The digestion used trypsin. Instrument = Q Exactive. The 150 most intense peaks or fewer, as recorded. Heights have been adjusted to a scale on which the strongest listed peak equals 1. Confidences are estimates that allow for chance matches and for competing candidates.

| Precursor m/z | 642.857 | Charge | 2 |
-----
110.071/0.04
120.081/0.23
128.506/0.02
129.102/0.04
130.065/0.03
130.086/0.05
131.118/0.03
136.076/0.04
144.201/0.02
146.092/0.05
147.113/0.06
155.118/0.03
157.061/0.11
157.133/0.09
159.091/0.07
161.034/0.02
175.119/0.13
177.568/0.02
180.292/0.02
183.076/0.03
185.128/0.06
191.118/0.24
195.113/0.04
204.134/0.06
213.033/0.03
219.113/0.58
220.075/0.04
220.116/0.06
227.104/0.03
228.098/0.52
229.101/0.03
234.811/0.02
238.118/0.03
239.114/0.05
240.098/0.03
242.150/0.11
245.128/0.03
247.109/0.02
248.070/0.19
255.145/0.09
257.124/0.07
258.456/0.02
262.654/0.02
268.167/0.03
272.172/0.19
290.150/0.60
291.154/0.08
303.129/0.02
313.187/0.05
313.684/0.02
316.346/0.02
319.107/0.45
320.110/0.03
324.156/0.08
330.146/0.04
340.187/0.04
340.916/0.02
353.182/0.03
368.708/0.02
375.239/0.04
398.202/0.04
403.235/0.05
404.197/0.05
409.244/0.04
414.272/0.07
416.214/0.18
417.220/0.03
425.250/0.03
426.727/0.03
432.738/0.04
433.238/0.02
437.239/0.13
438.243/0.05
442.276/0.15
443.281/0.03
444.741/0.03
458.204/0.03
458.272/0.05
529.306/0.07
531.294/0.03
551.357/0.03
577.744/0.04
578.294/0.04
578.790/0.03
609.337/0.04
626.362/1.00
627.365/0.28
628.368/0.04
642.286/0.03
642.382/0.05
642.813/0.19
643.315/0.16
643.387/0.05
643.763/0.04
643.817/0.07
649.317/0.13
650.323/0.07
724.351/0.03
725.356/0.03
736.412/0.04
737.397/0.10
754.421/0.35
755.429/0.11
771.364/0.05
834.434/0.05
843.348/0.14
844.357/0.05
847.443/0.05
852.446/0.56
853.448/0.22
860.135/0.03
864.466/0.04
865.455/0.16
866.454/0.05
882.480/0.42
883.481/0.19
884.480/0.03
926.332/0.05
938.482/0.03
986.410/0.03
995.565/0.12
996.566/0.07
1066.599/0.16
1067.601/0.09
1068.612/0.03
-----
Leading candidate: AFALQQPASVPR (0.99)
Chemical formula: C58H93N17O16
Monoisotopic mass: 1283.6986 Da
Share of listed intensity explained: 52%
Bond coverage: 9 of 11
Order taken from the database: A1-F2, S9-V10
Marked peaks:
626.36	y6
290.15	b3
219.11	b2
882.48	y8
754.42	y7
627.37	y6+i
191.12	a2
120.08	immonium F
272.17	y2
883.48	y8+i
865.46	y8-NH3
1066.60	y10
175.12	y1
995.57	y9
755.43	y7+i
242.15	int LQ
737.40	y7-NH3
157.13	int AL-CO
1067.60	y10+i
255.15	y2-NH3
291.15	b3+i
529.31	y5
257.12	int QQ
996.57	y9+i
220.12	b2+i
185.13	int AL
313.19	int ALQ
458.27	y4
866.45	y8-NH3+i
403.24	b4
609.34	y6-NH3
736.41	y7-H2O
864.47	y8-H2O
375.24	a4
628.37	y6+2i
432.74	y8-H2O²⁺
531.29	b5
884.48	y8+2i
1068.61	y10+2i
313.68	y6²⁺
433.24	y8-H2O²⁺+i
368.71	y7-H2O²⁺